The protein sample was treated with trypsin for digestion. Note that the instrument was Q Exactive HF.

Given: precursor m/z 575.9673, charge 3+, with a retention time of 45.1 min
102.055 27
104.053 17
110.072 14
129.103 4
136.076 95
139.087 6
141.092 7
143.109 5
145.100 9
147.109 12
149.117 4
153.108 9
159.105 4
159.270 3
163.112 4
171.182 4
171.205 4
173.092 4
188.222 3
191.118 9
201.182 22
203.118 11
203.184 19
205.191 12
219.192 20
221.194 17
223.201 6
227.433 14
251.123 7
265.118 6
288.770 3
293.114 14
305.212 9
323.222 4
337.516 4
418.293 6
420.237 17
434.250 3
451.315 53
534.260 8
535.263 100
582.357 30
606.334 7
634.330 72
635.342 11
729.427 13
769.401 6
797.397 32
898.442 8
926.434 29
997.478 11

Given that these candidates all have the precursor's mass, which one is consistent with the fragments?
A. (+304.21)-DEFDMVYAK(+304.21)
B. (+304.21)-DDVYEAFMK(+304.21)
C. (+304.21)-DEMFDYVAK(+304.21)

(+304.21)-DDVYEAFMK(+304.21), choice B. Looking at matched b and y ions, we get 2 for A, 9 for B and 2 for C.

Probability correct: 0.99
Fragment assignments: b(2) at 535.263; imm(Y) at 136.076; b(3) at 634.330; y(1) at 451.315; b(4) at 797.397; y(2) at 582.357; b(5) at 926.434; imm(E) at 102.055; imm(M) at 104.053; b(1) at 420.237; int YE at 293.114; y(3) at 729.427; b(6) at 997.478; cleaved tag at 305.212; a(5) at 898.442; a(3) at 606.334; int YE-CO at 265.118; a(4) at 769.401